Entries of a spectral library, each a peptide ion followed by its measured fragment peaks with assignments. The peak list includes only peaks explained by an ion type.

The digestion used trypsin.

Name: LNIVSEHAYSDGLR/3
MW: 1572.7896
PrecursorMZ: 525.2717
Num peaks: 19
110.072 29 Imm-H
136.076 100 Imm-Y
143.118 17 internal GL-CO
171.113 14 internal GL
175.119 37 y1
185.165 30 internal IV-CO
200.139 31 a2
213.160 15 internal IV
228.134 67 b2
345.224 35 y3
459.724 32 y8^2
547.281 16 y5
567.761 41 y10^2
617.294 38 y11^2
673.842 22 y12^2
710.345 26 y6
730.861 14 y13^2
781.384 31 y7
918.450 14 y8
Estimated confidence: 0.99

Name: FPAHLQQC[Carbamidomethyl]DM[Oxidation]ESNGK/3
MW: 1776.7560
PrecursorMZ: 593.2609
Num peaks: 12
129.102 100 y1-H2O
130.086 20 y1-NH3
147.113 35 y1
204.135 20 y2
405.208 18 y4
534.257 14 y5
681.286 18 y6
694.371 20 b6
732.311 18 y7-CH4SO
796.309 21 y7
815.849 20 y14^2
956.327 13 y8
Estimated confidence: 0.99